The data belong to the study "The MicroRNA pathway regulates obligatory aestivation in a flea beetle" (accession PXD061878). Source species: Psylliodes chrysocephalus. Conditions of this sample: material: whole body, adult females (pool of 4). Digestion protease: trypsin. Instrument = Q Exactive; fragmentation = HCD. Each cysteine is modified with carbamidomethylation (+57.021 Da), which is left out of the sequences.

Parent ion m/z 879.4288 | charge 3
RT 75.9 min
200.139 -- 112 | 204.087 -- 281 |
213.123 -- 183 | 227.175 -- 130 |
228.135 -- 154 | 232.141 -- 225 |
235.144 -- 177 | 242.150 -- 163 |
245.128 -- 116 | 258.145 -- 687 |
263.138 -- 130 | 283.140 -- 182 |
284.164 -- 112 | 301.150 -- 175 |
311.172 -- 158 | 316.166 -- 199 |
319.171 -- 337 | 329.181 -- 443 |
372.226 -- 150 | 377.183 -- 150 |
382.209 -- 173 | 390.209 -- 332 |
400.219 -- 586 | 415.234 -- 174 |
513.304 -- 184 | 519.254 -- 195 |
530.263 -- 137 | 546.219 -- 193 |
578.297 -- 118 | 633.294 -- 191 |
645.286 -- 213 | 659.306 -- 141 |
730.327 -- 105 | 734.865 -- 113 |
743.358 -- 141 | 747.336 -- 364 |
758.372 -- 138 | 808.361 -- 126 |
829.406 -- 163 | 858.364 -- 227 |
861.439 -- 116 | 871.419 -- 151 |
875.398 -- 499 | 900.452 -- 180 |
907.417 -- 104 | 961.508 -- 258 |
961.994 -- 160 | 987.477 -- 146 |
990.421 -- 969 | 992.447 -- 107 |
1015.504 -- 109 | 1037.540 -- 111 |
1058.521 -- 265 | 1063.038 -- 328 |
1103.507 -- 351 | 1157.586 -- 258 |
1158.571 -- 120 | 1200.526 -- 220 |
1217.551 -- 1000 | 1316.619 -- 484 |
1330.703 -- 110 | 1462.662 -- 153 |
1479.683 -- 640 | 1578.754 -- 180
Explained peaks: 232.141: y2 +GR | 319.171: y3 +S | 390.209: y4 +A | 519.254: y5 +E | 633.294: y6 +N | 747.336: y7 +N | 875.398: y8 +Q | 990.421: y9 +D | 1103.507: y10 +L | 1217.551: y11 +N | 1316.619: y12 +V | 1479.683: y13 +Y | 1578.754: y14 +V | 258.145: b3 +SAV | 329.181: b4 +A | 400.219: b5 +A | 513.304: b6 +I | 743.358: b8 +DD | 987.477: b10 +PF | 1058.521: b11 +A | 1157.586: b12 +V | 858.364: y8-NH3 | 1200.526: y11-NH3 | 1462.662: y13-NH3 | 311.172: b4-H2O | 382.209: b5-H2O | 372.226: a5 | 200.139: NL-CO internal | 228.135: NL internal | 235.144: VY-CO internal | 242.150: AVA internal | 245.128: PF internal | 263.138: VY internal | 316.166: PFA internal | 377.183: YVN internal | 415.234: PFAV internal | 578.297: PFAVY internal
Candidate: SAVAAIDDPFAVYVNLDQNNEASGR [high, 99%]
Molecular formula: C113H174N32O41; Precursor mass error: +5.0 ppm; Bonds covered: 19 of 24; From protein: Glucosidase II subunit alpha (PSYICH_LOCUS11686, A0A9P0D693); Location: 748-772; Organism: Psylliodes chrysocephalus; Observed mass: 2635.265 Da